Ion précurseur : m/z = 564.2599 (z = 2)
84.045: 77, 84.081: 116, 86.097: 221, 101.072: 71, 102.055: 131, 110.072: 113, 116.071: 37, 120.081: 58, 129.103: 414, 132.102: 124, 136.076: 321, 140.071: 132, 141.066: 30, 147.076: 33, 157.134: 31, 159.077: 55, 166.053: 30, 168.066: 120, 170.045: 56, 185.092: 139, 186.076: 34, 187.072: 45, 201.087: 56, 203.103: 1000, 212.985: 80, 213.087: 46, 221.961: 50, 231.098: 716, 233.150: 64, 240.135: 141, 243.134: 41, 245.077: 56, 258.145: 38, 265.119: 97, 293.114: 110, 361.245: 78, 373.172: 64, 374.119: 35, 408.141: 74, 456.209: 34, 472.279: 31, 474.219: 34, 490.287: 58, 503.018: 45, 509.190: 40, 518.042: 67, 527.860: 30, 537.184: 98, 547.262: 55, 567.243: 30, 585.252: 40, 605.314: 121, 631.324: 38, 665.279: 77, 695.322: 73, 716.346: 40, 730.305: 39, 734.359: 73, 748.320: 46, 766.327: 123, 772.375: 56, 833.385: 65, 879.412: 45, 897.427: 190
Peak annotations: {"132.102": "y1", "233.150": "y2", "361.245": "y3", "490.287": "y4", "605.314": "y5", "734.359": "y6", "897.427": "y7", "231.098": "b2", "472.279": "y4-H2O", "716.346": "y6-H2O", "879.412": "y7-H2O", "213.087": "b2-H2O", "203.103": "a2", "240.135": "int. EK-H2O", "245.077": "int. ED", "258.145": "int. EK", "265.119": "int. EY-CO", "293.114": "int. EY", "373.172": "int. DEK", "374.119": "int. EDE", "408.141": "int. YED", "474.219": "int. DEKT", "537.184": "int. EYED", "84.045": "Imm-E-H2O", "84.081": "Imm-K-NH3", "86.097": "Imm-L/I", "102.055": "Imm-E", "136.076": "Imm-Y"}
Best candidate: TEYEDEKTL
ID confidence: 99%
Molecular formula: C48H74N10O21
Theoretical neutral mass: 1126.5030 Da
Error: +2.0 ppm
Cleavages seen: 7 of 8
Protein: Angiogenic factor with G patch and FHA domains 1 (AGGF1, Q8N302)
Residues: 574-582
Observed mass: 1126.505 Da

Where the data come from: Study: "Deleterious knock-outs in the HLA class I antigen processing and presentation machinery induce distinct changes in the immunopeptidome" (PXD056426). Sample origin: Homo sapiens. The sample: strain: HAP1; material: cultured cells; extract: HLA class I immunopeptides (W6/32 immunoprecipitation). Protease treatment was omitted before the peptides were measured. The instrument was Q Exactive HF, and the fragmentation method was HCD.